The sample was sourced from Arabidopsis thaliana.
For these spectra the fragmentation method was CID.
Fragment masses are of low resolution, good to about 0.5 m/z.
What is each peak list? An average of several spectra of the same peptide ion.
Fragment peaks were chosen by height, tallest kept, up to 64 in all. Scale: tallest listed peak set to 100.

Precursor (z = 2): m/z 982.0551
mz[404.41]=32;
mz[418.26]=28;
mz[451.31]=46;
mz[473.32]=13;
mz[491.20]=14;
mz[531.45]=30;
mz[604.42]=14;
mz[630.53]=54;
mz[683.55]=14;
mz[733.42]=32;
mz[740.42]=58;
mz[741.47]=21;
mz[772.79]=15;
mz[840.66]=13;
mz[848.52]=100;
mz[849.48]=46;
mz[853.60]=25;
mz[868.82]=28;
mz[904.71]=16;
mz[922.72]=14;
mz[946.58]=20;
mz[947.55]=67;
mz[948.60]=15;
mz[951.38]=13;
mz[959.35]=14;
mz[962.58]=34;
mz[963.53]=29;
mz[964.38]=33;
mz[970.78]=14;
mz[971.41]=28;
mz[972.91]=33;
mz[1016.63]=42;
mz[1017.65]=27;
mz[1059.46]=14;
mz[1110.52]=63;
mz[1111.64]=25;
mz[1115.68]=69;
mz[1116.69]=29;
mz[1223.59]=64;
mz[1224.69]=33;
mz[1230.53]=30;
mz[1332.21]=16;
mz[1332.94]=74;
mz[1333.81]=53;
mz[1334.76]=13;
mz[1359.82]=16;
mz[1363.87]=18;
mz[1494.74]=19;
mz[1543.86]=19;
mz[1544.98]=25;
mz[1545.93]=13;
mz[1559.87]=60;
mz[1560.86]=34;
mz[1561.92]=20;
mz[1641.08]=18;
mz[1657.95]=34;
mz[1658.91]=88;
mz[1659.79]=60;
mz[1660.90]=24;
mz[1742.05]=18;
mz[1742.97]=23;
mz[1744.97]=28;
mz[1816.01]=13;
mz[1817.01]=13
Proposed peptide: (itraq8)-VSLEDVYLGTMK(itraq8)
Confidence: 0.99
Modified residues: an iTRAQ 8-plex tag on the N-terminus and an iTRAQ 8-plex tag on K12
Backbone bonds with an ion: 10 of 11
Protein match: Chaperone protein dnaJ 3 (ATJ3, Q94AW8)
Order not fixed by the main ion series: T10-M11
Peak labels: 404.41 is b1, 451.31 is y1, 473.32 is b2-H2O, 491.20 is b2, 604.42 is b3, 683.55 is y3, 733.42 is b4, 740.42 is y4, 741.47 is y4 13C, 848.52 is b5, 849.48 is b5 13C, 853.60 is y5, 947.55 is b6, 948.60 is b6 13C, 972.91 is precursor-H2O 2+, 1016.63 is y6, 1017.65 is y6 13C, 1110.52 is b7, 1111.64 is b7 13C, 1115.68 is y7, 1116.69 is y7 13C, 1223.59 is b8, 1224.69 is b8 13C, 1230.53 is y8, 1359.82 is y9, 1494.74 is b11-H2O, 1559.87 is y11, 1560.86 is y11 13C